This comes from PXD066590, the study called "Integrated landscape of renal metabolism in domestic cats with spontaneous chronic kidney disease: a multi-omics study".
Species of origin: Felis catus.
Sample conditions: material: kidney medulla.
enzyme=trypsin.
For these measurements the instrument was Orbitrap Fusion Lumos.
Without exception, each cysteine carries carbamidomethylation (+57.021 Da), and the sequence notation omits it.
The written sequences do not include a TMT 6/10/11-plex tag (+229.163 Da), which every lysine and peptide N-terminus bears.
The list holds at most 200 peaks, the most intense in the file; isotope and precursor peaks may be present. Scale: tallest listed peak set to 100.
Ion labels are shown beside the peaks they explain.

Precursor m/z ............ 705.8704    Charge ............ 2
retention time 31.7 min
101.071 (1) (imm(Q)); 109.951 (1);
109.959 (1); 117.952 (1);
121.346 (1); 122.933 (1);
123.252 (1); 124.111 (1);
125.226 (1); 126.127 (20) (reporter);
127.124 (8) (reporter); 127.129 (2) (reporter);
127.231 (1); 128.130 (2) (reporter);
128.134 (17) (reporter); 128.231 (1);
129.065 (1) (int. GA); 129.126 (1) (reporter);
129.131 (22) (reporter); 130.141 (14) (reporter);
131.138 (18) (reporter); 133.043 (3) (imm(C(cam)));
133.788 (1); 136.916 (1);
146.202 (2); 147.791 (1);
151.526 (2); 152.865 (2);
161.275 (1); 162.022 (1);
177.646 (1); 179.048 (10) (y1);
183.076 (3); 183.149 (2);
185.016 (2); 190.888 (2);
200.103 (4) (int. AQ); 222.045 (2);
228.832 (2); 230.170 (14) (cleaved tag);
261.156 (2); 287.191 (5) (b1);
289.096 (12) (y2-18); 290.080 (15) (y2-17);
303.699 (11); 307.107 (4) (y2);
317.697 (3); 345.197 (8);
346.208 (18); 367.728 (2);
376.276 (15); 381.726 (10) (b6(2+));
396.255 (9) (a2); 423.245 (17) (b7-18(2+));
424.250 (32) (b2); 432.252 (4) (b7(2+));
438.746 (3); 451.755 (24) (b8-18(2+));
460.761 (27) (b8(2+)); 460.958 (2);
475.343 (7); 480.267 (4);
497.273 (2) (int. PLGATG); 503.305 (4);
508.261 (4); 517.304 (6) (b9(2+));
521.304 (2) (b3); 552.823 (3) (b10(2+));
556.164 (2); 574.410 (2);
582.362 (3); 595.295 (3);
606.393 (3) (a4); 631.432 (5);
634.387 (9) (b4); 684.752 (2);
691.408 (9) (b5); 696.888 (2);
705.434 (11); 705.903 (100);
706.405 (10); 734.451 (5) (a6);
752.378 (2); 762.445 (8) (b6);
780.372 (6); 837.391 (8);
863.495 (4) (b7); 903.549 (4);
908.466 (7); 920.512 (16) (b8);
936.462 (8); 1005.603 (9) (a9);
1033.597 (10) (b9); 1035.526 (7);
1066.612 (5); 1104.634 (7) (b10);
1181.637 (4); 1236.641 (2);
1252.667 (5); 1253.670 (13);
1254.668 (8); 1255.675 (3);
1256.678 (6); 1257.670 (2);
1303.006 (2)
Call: GHPLGATGLAQC (99%)
Calculated mass: 1409.7288 Da
Precursor error: -1.8 ppm
Matched intensity: 53%
Source protein: Sterol carrier protein 2 (SCP2, A0ABI7ZBT2)
Species: Felis catus
Cleavage: one end was not made by the enzyme
Stretches of unproven order: none